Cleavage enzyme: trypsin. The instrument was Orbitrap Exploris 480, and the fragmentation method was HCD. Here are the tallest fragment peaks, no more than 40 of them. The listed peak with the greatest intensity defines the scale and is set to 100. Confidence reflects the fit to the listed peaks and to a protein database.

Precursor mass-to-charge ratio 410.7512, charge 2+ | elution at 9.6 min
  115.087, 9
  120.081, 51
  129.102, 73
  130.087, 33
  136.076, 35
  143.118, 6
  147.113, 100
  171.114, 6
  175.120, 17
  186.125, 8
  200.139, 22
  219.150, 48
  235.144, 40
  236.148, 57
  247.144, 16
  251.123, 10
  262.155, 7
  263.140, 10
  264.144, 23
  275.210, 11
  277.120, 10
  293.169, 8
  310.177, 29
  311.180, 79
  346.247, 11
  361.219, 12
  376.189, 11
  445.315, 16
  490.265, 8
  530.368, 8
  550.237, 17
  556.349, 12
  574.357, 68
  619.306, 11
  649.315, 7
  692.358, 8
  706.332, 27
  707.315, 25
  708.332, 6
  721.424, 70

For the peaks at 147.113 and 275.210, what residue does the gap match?
A difference of 128.097 is observed; it matches lysine (K), residue mass 128.095.

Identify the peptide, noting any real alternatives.
VFEVAKK (prob. 0.99)

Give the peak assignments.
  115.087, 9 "none"
  120.081, 51 "imm. F"
  129.102, 73 "y1-H2O"
  130.087, 33 "y1-NH3"
  136.076, 35 "none"
  143.118, 6 "int. VA-CO"
  147.113, 100 "y1"
  171.114, 6 "int. VA"
  175.120, 17 "none"
  186.125, 8 "none"
  200.139, 22 "int. AK"
  219.150, 48 "a2"
  235.144, 40 "none"
  236.148, 57 "none"
  247.144, 16 "b2"
  251.123, 10 "none"
  262.155, 7 "none"
  263.140, 10 "none"
  264.144, 23 "none"
  275.210, 11 "y2"
  277.120, 10 "int. FE"
  293.169, 8 "none"
  310.177, 29 "none"
  311.180, 79 "none"
  346.247, 11 "y3"
  361.219, 12 "y6++"
  376.189, 11 "b3"
  445.315, 16 "y4"
  490.265, 8 "none"
  530.368, 8 "none"
  550.237, 17 "none"
  556.349, 12 "y5-H2O"
  574.357, 68 "y5"
  619.306, 11 "none"
  649.315, 7 "none"
  692.358, 8 "none"
  706.332, 27 "none"
  707.315, 25 "none"
  708.332, 6 "none"
  721.424, 70 "y6"

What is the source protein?
Precorrin-8X methylmutase CbiC/CobH (cbiC, Q6M0E1, Methanococcus maripaludis), residues 103 to 109.

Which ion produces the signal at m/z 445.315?
m/z 445.315 is identified as y4, representing the last 4 residues (VAKK), charge 1+.